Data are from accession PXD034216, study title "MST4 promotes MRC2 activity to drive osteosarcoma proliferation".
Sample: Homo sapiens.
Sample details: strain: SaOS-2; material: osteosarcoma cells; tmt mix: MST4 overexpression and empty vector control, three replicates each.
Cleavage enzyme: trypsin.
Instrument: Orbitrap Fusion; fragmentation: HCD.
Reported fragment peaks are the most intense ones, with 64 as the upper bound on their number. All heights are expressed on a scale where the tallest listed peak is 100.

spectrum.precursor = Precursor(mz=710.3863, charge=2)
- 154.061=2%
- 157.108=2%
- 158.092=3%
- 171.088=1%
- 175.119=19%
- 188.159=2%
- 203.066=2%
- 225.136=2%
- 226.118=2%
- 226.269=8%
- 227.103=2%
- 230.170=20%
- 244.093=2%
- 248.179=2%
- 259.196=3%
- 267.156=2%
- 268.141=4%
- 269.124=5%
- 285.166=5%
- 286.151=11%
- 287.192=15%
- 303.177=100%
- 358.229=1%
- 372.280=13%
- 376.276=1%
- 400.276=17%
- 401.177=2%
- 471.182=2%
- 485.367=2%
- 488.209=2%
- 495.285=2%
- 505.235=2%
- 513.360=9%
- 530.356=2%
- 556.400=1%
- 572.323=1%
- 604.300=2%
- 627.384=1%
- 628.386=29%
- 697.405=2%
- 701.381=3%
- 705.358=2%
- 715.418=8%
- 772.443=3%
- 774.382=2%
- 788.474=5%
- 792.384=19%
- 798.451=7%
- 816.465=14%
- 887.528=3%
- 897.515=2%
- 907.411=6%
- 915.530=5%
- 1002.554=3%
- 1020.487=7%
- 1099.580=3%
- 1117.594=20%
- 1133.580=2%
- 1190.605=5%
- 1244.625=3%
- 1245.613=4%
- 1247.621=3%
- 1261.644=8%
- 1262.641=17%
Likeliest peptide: [TMT6plex]-GIIDSTVSDQR
How sure: high
Mods: a TMT 6/10/11-plex tag on the N-terminus; Elemental formula: C56[13C]4H103N16[15N]O22; Calculated mass: 1418.7568 Da; Precursor mass error: +0.9 ppm; Share of listed intensity explained: 79%; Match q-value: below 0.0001; Taxon: Homo sapiens
Identified fragments:
- y(1)-H2O, 157.11
- y(1)-NH3, 158.09
- y(1), 175.12
- int(DS), 203.07
- tag ion, 230.17
- int(DQ), 244.09
- a(1), 259.20
- y(2)-H2O, 285.17
- y(2)-NH3, 286.15
- b(1), 287.19
- y(2), 303.18
- a(2), 372.28
- b(2), 400.28
- y(3)-NH3, 401.18
- a(3), 485.37
- y(4)-NH3, 488.21
- y(4), 505.24
- b(3), 513.36
- y(5), 604.30
- b(4), 628.39
- b(5)-H2O, 697.41
- parent-H2O^2, 701.38
- y(6), 705.36
- b(5), 715.42
- a(6), 788.47
- y(7), 792.38
- b(6)-H2O, 798.45
- b(6), 816.47
- y(8), 907.41
- b(7), 915.53
- y(9), 1020.49
- b(9)-H2O, 1099.58
- b(9), 1117.59
- y(10), 1133.58